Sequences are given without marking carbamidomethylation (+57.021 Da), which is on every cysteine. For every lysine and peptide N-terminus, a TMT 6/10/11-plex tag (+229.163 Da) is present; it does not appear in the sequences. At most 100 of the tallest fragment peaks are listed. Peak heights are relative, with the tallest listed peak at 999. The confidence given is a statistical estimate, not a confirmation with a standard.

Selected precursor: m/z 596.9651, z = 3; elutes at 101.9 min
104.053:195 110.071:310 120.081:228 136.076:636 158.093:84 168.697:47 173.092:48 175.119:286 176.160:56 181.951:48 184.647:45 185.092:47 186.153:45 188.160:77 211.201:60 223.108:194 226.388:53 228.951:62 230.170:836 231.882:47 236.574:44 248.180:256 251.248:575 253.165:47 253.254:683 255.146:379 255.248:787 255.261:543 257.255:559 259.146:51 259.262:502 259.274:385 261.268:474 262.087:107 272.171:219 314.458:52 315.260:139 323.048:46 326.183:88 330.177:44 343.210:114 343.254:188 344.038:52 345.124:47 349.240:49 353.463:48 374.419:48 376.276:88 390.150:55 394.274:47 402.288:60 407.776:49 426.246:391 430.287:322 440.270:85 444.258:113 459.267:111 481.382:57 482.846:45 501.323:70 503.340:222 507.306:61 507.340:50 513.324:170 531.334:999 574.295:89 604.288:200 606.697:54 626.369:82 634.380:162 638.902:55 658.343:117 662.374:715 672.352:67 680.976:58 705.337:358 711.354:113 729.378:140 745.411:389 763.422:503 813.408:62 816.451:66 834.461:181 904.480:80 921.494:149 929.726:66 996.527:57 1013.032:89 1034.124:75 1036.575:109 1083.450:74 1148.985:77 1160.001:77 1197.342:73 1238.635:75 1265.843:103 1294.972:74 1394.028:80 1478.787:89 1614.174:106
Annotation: 175.12 [y_1 +R]; 272.17 [y_2 +P]; 343.21 [y_3 +A]; 444.26 [y_4 +T]; 604.29 [y_5 +C]; 705.34 [y_6 +T]; 343.25 [b_1 +L]; 430.29 [b_2 +S]; 531.33 [b_3 +T]; 662.37 [b_4 +M]; 763.42 [b_5 +T]; 834.46 [b_6 +A]; 921.49 [b_7 +S]; 158.09 [y_1-NH3]; 255.15 [y_2-NH3]; 326.18 [y_3-NH3]; 426.25 [y_4-H2O]; 513.32 [b_3-H2O]; 745.41 [b_5-H2O]; 816.45 [b_6-H2O]; 315.26 [a_1]; 402.29 [a_2]; 503.34 [a_3]; 634.38 [a_4]; 173.09 [int TA]; 262.09 [int TC]; 104.05 [imm. M]; 136.08 [imm. Y]; 230.17 [tag ion]
Peptide matches:
1. LSTMTASYTCTAPR 99%
Modifications: only the fixed ones | Formula: C72[13C]4H126N19[15N]O25S2 | Calculated monoisotopic mass: 1787.8749 Da | Error: -0.8 ppm | Share of listed intensity explained: 47% | Protein: Lysosome-associated membrane glycoprotein 5 (MGAL_10B004099, A0A8B6HCL9) | Residues: 128-141

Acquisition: The sample is from Mytilus galloprovincialis. Sample conditions: material: oocytes; multiplexed conditions: seawater control, DMSO 1.5 M, ethylene glycol 1.5 M, each cryoprotectant with flash freezing or monitored slow freezing; fraction: 6. For digestion, trypsin was used. Data acquired on LTQ Orbitrap Elite.